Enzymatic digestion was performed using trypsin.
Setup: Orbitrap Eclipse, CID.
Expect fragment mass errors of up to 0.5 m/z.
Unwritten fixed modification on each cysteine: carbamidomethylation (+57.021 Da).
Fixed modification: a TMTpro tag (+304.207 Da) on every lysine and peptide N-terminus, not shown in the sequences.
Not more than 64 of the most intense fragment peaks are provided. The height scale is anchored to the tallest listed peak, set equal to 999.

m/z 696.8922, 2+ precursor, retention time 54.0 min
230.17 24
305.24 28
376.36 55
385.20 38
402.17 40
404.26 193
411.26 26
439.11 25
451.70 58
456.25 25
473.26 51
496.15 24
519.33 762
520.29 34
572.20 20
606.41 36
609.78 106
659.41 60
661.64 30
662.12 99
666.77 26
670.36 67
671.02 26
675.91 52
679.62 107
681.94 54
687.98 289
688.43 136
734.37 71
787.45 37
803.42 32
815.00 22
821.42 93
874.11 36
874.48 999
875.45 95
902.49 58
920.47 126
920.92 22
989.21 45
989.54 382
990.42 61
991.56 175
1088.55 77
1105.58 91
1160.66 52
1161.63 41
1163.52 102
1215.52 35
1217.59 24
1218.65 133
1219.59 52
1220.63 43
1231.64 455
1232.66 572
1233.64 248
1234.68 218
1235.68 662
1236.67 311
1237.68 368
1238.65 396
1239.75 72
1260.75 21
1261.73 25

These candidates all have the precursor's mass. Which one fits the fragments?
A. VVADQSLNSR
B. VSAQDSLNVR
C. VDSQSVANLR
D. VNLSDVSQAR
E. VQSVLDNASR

Candidate C. Per candidate, the matched b and y ions number 4 for A, 5 for B, 16 for C, 4 for D and 3 for E.

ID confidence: near certain
Annotation:
- 874.48: y8
- 519.33: b2
- 989.54: y9
- 687.98: prec-H2O^2
- 404.26: b1
- 991.56: b7
- 1218.65: b9
- 920.47: b6
- 875.45: y8 13C
- 821.42: b5
- 1105.58: b8
- 1088.55: b8-NH3
- 734.37: b4
- 990.42: y9 13C
- 659.41: y6
- 902.49: b6-H2O
- 376.36: a1
- 1219.59: b9 13C
- 473.26: y4
- 402.17: y3
- 787.45: y7
- 606.41: b3
- 520.29: b2 13C
- 803.42: b5-H2O
- 456.25: y4-NH3